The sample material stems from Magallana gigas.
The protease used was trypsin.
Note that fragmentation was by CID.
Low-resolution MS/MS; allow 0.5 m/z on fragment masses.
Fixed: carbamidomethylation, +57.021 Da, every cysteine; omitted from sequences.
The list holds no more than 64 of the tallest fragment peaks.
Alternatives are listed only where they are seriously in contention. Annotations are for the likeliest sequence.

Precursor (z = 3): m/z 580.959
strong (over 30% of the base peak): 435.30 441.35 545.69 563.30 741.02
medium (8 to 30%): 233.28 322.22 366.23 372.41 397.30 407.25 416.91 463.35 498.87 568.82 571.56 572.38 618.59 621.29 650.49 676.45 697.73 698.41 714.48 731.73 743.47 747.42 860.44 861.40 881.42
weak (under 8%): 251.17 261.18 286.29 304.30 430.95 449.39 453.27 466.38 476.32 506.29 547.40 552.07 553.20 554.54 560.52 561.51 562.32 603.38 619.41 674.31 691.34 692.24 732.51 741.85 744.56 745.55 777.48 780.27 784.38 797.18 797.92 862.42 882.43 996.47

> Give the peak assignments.
506.29  y4
621.29  y5 +D
784.38  y6 +Y
881.42  y7 +P
441.35  y7^2+
676.45  y11^2+
741.02  y12^2+ +E
261.18  b2 +FL
747.42  b6
860.44  b7 +I
430.95  b7^2+
618.59  b10^2+ +PYD
603.38  y5-18
233.28  a2
882.43  y7 13C

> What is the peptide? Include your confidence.
#1 FLEDNKIPYDSLMR (prob. 0.99)

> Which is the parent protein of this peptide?
JmjC domain-containing protein C2orf60 (CGI_10028369, K1RRR8), residues 339 to 352.